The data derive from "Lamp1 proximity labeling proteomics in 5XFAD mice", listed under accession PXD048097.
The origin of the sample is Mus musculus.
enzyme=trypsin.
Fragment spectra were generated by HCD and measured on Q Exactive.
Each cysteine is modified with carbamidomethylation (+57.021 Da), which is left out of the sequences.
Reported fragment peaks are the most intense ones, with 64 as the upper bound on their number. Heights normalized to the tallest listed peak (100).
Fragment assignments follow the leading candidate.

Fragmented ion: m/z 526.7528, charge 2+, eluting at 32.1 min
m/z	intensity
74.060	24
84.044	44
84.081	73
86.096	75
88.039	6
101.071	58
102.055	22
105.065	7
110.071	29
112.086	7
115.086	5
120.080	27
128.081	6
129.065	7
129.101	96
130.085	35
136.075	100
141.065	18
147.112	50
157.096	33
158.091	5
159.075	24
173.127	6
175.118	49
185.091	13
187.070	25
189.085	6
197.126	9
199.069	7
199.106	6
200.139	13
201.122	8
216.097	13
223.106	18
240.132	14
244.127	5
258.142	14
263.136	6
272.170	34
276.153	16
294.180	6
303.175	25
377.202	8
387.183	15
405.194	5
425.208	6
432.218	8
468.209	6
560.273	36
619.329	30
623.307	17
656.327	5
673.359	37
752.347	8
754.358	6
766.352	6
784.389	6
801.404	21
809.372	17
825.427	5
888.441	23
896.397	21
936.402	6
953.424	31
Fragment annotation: y1 +K at 147.112; y2 +F at 294.180; y5 +NNT at 623.307; y6 +E at 752.347; y7 +G at 809.372; y7^2+ at 405.194; y8 +S at 896.397; y9 +G at 953.424; b2 +VG at 157.096; b3 +S at 244.127; y1-NH3 at 130.085; y9-NH3 at 936.402; y9-H2O^2+ at 468.209; a2 at 129.101; T immonium at 74.060; E-H2O immonium at 84.044; K-NH3 immonium at 84.081; E immonium at 102.055; F immonium at 120.080
Rank 1: VGSGENNTFK (99%)
Elemental formula: C44H69N13O17
Calculated mass: 1051.4934 Da
Precursor error: -2.3 ppm
Share of listed intensity explained: 39%
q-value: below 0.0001
Protein match: Double zinc ribbon and ankyrin repeat-containing protein 1 (Dzank1, Q8C008)
Protein positions: 58-67
Protein's organism: Mus musculus
Observed mass: 1051.491 Da
Order taken from the database: N6-T8